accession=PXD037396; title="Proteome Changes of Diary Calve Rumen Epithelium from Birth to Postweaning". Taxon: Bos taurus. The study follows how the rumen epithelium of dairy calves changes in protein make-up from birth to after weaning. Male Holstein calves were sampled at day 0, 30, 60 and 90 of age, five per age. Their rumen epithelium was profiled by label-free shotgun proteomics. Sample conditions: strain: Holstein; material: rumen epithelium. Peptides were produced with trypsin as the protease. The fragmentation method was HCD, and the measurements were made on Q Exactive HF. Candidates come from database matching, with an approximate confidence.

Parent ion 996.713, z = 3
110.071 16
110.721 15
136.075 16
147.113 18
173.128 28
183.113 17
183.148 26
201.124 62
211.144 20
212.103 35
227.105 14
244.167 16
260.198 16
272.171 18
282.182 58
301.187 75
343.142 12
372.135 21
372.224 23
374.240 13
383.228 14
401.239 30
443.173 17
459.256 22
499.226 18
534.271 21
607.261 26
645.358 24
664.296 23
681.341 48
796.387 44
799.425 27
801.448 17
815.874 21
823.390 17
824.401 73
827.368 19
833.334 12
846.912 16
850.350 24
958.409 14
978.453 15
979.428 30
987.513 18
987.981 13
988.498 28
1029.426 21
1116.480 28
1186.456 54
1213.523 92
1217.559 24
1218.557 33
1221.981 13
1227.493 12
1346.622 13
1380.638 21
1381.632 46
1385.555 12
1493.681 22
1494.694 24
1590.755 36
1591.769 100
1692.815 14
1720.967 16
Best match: SSPNC[+57.0215]APEC[+57.0215]NC[+57.0215]PESYPSAMYC[+57.0215]DELK, carrying a sodium ion in place of a proton (+21.982 Da) at an undetermined site (40%); alternatively other (60%)
Observed mass: 2987.117 Da
Explained peaks:
| m/z | ion |
|---|---|
| 136.075 | immonium Y |
| 147.113 | y1 |
| 260.198 | y2 |
| 607.261 | y10++ |
| 664.296 | y5 |
| 827.368 | y6 |
| 958.409 | y7 |
| 1029.426 | y8 |
| 1116.480 | y9 |
| 1186.456 | y19++ |
| 1213.523 | y10 |
| 1221.981 | y20++ |